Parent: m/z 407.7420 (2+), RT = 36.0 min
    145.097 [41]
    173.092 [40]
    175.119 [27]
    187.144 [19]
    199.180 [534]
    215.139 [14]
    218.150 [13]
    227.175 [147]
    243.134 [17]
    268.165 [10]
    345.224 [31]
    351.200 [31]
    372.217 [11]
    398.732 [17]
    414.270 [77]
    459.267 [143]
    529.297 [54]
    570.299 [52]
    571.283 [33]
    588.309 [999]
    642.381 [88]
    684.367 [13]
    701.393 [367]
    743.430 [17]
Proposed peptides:
1. IIENGIR (secure, 99%)
Mods: none | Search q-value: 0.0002 | Organism: Schizosaccharomyces pombe | Observed mass: 813.469 Da
Assigned peaks: y1 = 175.119, y3 = 345.224, y4 = 459.267, y5 = 588.309, y6 = 701.393, y6^2 = 351.200, b2 = 227.175, y5-18 = 570.299, y5-17 = 571.283, y6-17 = 684.367, a2 = 199.180, parent-18^2 = 398.732, int IE-28 = 215.139, int IE = 243.134

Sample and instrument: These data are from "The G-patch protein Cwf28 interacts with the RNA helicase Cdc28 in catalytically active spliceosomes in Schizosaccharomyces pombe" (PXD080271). Origin (species): Schizosaccharomyces pombe. Recorded for this sample: strain: h- cwf28-TAP::KanMX4; genotype: Cwf28 C-terminally TAP-tagged; material: tandem affinity purification eluate from cells; treatment: bait: Cwf28-TAP; medium: YE + 5S, 32 °C; extract: tandem affinity purification, tryptic digest. Protein cleavage by trypsin. Instrument: LTQ Orbitrap Elite (fragmentation by HCD).